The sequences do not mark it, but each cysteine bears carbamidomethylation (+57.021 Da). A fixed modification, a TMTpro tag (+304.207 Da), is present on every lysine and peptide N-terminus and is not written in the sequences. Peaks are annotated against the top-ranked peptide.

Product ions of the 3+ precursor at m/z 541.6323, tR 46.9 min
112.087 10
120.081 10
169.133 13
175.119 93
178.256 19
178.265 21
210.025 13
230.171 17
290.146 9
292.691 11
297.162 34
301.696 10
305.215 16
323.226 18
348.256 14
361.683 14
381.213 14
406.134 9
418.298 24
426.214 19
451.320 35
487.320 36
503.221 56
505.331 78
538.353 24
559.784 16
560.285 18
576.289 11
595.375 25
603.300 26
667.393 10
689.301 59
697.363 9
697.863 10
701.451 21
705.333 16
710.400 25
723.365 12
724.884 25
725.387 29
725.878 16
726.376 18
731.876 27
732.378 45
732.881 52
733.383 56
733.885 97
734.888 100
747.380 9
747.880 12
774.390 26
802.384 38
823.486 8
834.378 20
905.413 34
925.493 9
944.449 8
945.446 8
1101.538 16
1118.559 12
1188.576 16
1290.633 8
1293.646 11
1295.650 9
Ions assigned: 175.119 is y1 | 290.146 is y2 | 297.162 is y4²⁺ | 361.683 is y5²⁺ | 1118.559 is y9 | 559.784 is y9²⁺ | 603.300 is y10²⁺ | 418.298 is b1 | 505.331 is b2 | 701.451 is b4 | 724.884 is b10²⁺ | 576.289 is y4-NH3 | 705.333 is y5-NH3 | 834.378 is y6-NH3 | 905.413 is y7-NH3 | 1101.538 is y9-NH3 | 487.320 is b2-H2O | 112.087 is immonium R-NH3 | 120.081 is immonium F | 305.215 is tag ion | 560.285 is y9²⁺ 13C | 725.387 is b10²⁺ 13C
Rank 1: LSPVAEEFRDR
Conf.: 99%
Mods: only the fixed ones
Calculated mass: 1621.8749 Da
Matched intensity: 36%
Bond coverage: 7 of 10
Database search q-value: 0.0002
Source protein: Apolipoprotein A-I (Apoa1, Q00623)
Protein positions: 164-174
Taxon: Mus musculus
Observed mass: 1621.875 Da
Order not shown by the fragments: P3-V4, A5-E6, F8-R9

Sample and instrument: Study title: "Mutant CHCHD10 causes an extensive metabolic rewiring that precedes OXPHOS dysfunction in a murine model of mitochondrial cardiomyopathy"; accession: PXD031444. Sample: Mus musculus. The protease used was trypsin. The peptide ions were fragmented by HCD; the mass spectrometer was Orbitrap Fusion Lumos.